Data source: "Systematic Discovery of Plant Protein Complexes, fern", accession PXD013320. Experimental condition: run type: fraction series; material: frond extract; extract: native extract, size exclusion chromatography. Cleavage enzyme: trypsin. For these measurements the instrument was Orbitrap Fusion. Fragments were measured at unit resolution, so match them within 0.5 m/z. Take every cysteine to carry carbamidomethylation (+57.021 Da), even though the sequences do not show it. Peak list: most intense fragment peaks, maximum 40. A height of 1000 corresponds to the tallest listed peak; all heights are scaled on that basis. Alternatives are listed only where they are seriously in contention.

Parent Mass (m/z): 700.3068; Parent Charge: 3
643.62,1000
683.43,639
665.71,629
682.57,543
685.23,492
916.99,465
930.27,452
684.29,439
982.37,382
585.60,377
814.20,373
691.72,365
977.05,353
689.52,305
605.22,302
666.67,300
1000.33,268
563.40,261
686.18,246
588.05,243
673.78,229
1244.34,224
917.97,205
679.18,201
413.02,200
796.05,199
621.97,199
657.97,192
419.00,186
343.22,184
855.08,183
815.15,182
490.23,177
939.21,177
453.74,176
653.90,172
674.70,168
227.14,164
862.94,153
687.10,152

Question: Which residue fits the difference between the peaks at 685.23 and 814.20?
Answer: Measured gap 128.97 versus residue mass 129.04: a match to glutamate (E).

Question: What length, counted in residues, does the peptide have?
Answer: Its length is 19 residues.

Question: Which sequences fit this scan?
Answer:
- HEESKDEDEADEPAGEIAK: confident, 99%

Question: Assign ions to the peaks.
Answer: y(6) = 588.05, y(7) = 685.23, y(7)^2+ = 343.22, y(8) = 814.20, y(10) = 1000.33, y(12) = 1244.34, y(17)^2+ = 916.99, b(7) = 855.08, b(10)^2+ = 585.60, b(11)^2+ = 643.62, b(18)^2+ = 977.05, y(7) 13C = 686.18, y(8) 13C = 815.15

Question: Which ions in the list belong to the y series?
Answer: y6, y7, y8, y10, y12 and y17.

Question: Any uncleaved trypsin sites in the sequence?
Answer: Yes: after K5 (1 in all).